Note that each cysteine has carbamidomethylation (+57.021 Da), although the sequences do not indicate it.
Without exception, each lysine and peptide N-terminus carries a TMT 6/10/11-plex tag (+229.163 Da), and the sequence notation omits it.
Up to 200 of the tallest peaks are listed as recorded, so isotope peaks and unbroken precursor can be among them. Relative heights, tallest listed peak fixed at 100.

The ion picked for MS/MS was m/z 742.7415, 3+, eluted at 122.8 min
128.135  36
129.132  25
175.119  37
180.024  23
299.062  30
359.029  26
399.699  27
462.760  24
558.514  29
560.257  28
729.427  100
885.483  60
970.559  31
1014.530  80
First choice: LEGIQDEIEQIALELQR
Posterior probability: 90%
Alternatives: none found
Modifications: only the fixed ones
Formula: C94[13C]4H165N24[15N]O33
Calculated mass: 2225.2106 Da
Precursor mass error: -3.6 ppm
Intensity explained: 66%
Source protein: Rapunzel 5 (rpz5, A8KB57)
Taxon: Danio rerio
Stretches of unproven order: L1-D6, I8-E9, Q10-I11, A12-Q16
Ion assignments:
  175.119 y1
  729.427 y6
  970.559 y8
  885.483 b6
  1014.530 b7
  128.135 reporter ion
  129.132 reporter ion

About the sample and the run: The sample is from Danio rerio. The sample: material: testis; time: 21 days exposure. Peptides were generated by digestion with trypsin. Acquisition instrument: Q Exactive.